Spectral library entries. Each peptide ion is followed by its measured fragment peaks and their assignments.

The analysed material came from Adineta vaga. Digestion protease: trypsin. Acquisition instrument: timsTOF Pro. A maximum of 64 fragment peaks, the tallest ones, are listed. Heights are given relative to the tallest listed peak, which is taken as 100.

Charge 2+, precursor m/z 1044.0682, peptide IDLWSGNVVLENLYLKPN
> 230.113[33.37] <y2>
> 342.203[34.88] <b3>
> 358.210[84.57] <y3>
> 361.180[14.02]
> 471.294[30.71] <y4>
> 500.288[26.31] <a4>
> 502.226[16.11]
> 526.252[15.07]
> 528.287[53.30] <b4>
> 536.318[22.83]
> 541.241[17.26]
> 558.269[19.47]
> 597.307[16.69] <b5-H2O>
> 615.316[35.92] <b5>
> 622.250[16.11]
> 634.361[58.39] <y5>
> 728.394[18.77] <y13-NH3++>
> 746.405[27.11]
> 747.384[52.03]
> 750.392[13.79]
> 769.363[25.62] <b7-NH3>
> 772.371[15.41]
> 786.381[35.00] <b7>
> 804.916[13.44]
> 809.339[32.92]
> 812.506[13.79]
> 834.413[19.35]
> 840.431[13.44]
> 857.449[18.20] <a8>
> 861.483[30.71] <y7>
> 862.490[30.95] <y7 13C>
> 868.436[13.55] <b8-NH3>
> 873.971[17.96]
> 885.444[100.00] <b8>
> 929.507[16.69] <b16++>
> 930.517[18.88]
> 944.932[13.67]
> 953.481[24.68]
> 954.459[18.66]
> 976.466[13.55]
> 984.462[17.96]
> 985.526[16.34]
> 988.005[13.55]
> 990.533[13.79] <y8>
> 1009.457[23.29]
> 1012.452[13.90]
> 1026.556[15.76]
> 1035.068[17.96] <precursor-H2O++>
> 1035.551[23.29] <precursor-NH3++>
> 1040.287[13.33]
> 1041.127[14.37]
> 1046.036[57.24]
> 1071.551[15.76]
> 1103.608[69.05] <y9>
> 1109.493[14.02]
> 1109.969[15.18]
> 1110.180[16.92]
> 1153.273[20.39]
> 1154.788[14.14]
> 1189.593[13.67]
> 1202.668[64.20] <y10>
> 1207.338[14.37]
> 1473.798[16.11]
> 1559.844[19.23] <y14>
ID confidence: 99%

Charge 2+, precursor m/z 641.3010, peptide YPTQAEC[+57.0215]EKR
> 240.136[4.09]
> 252.102[3.12]
> 261.124[6.18] <b2>
> 288.204[10.31]
> 303.215[12.12] <y2>
> 309.160[7.97]
> 318.144[4.54]
> 362.171[6.40] <b3>
> 403.233[7.75]
> 445.248[3.53]
> 452.200[6.49] <y7-NH3++>
> 465.219[3.30]
> 466.227[3.52]
> 473.215[3.08]
> 490.233[7.84] <b4>
> 502.237[13.65] <y8-H2O++>
> 507.725[4.33]
> 511.244[14.79] <y8++>
> 516.230[4.83]
> 528.785[3.46]
> 533.270[3.33]
> 534.778[15.20]
> 535.278[20.12]
> 550.762[5.61] <y9-H2O++>
> 551.261[11.63] <y9-NH3++>
> 559.768[100.00] <y9++>
> 575.263[4.02] <y4-NH3>
> 578.306[7.62]
> 592.285[22.49] <y4>
> 595.797[3.95]
> 597.796[4.74]
> 617.331[3.75]
> 623.785[5.12]
> 629.289[3.37]
> 632.298[11.99] <precursor-H2O++>
> 632.794[22.16] <precursor-NH3++>
> 632.833[4.81]
> 633.829[5.14]
> 646.310[4.34]
> 672.355[3.10]
> 684.365[5.81]
> 704.357[8.92]
> 719.428[2.99]
> 721.333[19.23] <y5>
> 732.336[5.16]
> 775.342[7.59] <y6-NH3>
> 792.365[70.30] <y6>
> 809.382[8.40]
> 817.448[4.20]
> 872.484[3.03]
> 903.407[5.39] <y7-NH3>
> 920.425[37.80] <y7>
> 928.501[3.70]
> 931.483[26.60]
> 944.413[3.50]
> 953.534[4.09]
> 972.449[3.35]
> 995.470[3.07]
> 1003.460[3.44] <y8-H2O>
> 1004.449[6.48] <y8-NH3>
> 1021.473[48.15] <y8>
> 1043.516[6.20]
> 1068.549[4.67]
> 1118.528[12.51] <y9>
ID confidence: 99%

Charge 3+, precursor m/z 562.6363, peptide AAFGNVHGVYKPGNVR
> 270.108[5.61]
> 272.157[6.87]
> 292.167[6.72] <YK internal>
> 308.170[9.95]
> 328.185[7.98]
> 351.185[8.03]
> 388.233[8.03] <y3>
> 423.715[6.82]
> 439.211[7.98]
> 445.254[26.59] <y4>
> 448.191[6.32]
> 457.221[13.04] <HGVY internal>
> 465.224[16.53]
> 466.245[6.52]
> 507.939[6.77]
> 511.748[6.92]
> 527.274[27.73]
> 533.284[8.59]
> 542.305[100.00] <y5>
> 544.281[6.67]
> 545.783[6.87]
> 553.825[6.77]
> 555.268[21.37]
> 584.296[13.09]
> 585.313[12.68]
> 598.300[5.66]
> 612.286[19.30]
> 613.347[33.20] <y11++>
> 653.377[9.35] <y6-NH3>
> 662.854[8.29]
> 670.365[13.79] <y12++>
> 670.403[10.46] <y6>
> 671.401[14.86]
> 683.356[7.43]
> 685.373[6.32]
> 689.882[6.06]
> 690.363[10.41] <y13-NH3++>
> 690.378[6.77]
> 698.874[39.82] <y13++>
> 711.352[10.61]
> 712.367[9.05]
> 727.351[10.21]
> 763.404[6.12]
> 763.899[8.94] <y14-NH3++>
> 764.409[9.25]
> 772.415[48.22] <y14++>
> 807.932[12.08] <y15++>
> 817.436[11.88]
> 825.436[7.78]
> 827.432[9.30]
> 833.464[40.28] <y7>
> 847.432[6.82]
> 855.449[7.48]
> 874.413[12.73]
> 891.464[6.57]
> 930.517[7.83]
> 933.534[10.00]
> 956.485[7.23]
> 972.538[8.64] <y9-NH3>
> 973.532[9.00] <y9-NH3 13C>
> 989.559[57.57] <y9>
> 1002.516[5.81]
> 1126.601[12.43] <y10>
> 1127.615[15.00]
ID confidence: 99%